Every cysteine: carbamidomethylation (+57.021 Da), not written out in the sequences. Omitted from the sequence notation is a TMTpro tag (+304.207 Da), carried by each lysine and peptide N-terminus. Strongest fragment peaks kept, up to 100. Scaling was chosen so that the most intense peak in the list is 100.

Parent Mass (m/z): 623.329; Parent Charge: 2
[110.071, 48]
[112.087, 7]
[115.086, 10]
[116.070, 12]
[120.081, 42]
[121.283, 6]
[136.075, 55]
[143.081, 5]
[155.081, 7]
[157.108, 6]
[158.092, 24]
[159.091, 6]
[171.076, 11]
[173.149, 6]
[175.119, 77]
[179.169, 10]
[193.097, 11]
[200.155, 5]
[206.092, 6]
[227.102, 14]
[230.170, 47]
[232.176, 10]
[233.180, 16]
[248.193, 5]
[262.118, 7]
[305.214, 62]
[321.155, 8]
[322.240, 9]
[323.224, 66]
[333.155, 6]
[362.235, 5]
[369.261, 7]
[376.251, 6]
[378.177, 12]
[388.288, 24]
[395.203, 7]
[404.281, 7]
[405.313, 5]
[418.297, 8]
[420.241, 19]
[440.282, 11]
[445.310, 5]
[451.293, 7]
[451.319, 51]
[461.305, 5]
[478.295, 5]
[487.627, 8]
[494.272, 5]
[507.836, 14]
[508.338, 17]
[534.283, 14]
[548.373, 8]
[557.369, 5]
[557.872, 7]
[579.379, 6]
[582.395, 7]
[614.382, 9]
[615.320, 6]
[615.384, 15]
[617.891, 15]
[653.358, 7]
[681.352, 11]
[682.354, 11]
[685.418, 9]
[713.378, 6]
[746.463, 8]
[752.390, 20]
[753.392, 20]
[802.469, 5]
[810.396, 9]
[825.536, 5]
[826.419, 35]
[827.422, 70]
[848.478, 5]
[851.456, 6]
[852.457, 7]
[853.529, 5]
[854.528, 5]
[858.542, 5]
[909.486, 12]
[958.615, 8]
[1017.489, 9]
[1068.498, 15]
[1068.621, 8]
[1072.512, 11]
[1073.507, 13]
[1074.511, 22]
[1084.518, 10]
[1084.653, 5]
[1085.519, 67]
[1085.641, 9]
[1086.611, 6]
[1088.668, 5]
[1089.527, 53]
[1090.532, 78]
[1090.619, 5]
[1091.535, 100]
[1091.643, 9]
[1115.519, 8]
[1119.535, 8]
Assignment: N(deam)NFAVGYR [99%]
Chemical formula: C50[13C]7H85N13[15N]2O16 | Calculated mass: 1244.6474 Da | Matched intensity: 26% | Source protein: Non-selective voltage-gated ion channel VDAC2 (VDAC2, P45880) | Protein positions: 178-185 | Organism: Homo sapiens
Assignments: 112.087 immonium R-NH3; 120.081 immonium F; 136.075 immonium Y; 157.108 y1-H2O+; 158.092 y1-NH3+; 175.119 y1+; 305.214 tag ion; 321.155 y2-NH3+; 333.155 internal-NFA; 378.177 y3-NH3+; 395.203 y3+; 420.241 b1+; 494.272 y4+; 534.283 b2+; 653.358 a3+; 681.352 b3+; 752.390 b4+; 826.419 y7+; 851.456 b5+

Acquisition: In terms of species, the sample is from Homo sapiens. Proteolysis was carried out with trypsin. The instrument in this experiment was Orbitrap Exploris 480; ions were fragmented by HCD.